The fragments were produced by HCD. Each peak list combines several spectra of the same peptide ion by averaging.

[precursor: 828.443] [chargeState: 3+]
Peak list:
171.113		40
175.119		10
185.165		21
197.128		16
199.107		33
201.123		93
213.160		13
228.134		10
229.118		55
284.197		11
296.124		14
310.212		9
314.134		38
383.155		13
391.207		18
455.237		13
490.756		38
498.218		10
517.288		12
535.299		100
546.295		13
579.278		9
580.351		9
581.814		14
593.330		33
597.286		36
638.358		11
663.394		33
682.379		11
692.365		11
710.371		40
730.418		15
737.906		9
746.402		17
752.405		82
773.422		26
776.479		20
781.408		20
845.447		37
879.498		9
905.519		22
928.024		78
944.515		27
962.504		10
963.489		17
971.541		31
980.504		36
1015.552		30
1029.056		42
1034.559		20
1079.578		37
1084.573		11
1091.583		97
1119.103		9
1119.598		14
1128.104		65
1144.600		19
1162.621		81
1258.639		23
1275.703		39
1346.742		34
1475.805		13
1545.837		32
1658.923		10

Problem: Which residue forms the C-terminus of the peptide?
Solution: K (lysine).

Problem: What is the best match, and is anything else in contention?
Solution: VEPTDSPVIAQALAGEEIKPGPHK (very high, 99%)

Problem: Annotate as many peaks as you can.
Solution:
- 535.30: y5
- 663.39: y6
- 776.48: y7
- 905.52: y8
- 1034.56: y9
- 1091.58: y10
- 546.30: y10²⁺
- 1162.62: y11
- 581.81: y11²⁺
- 1275.70: y12
- 638.36: y12²⁺
- 1346.74: y13
- 737.91: y14²⁺
- 1545.84: y15
- 773.42: y15²⁺
- 1658.92: y16
- 879.50: y17²⁺
- 928.02: y18²⁺
- 971.54: y19²⁺
- 1029.06: y20²⁺
- 1079.58: y21²⁺
- 1128.10: y22²⁺
- 752.41: y22³⁺
- 229.12: b2
- 1144.60: y11-H2O
- 1119.10: y22-H2O²⁺
- 201.12: a2
- 171.11: PT-CO internal
- 185.17: VI-CO internal
- 197.13: PV internal
- 199.11: PT internal
- 213.16: VI internal
- 284.20: VIA internal
- 296.12: PTD-H2O internal
- 310.21: PVI internal
- 314.13: PTD internal
- 498.22: PTDSP internal
- 580.35: PVIAQA internal
- 597.29: PTDSPV internal
- 1119.60: y22-H2O²⁺ M+1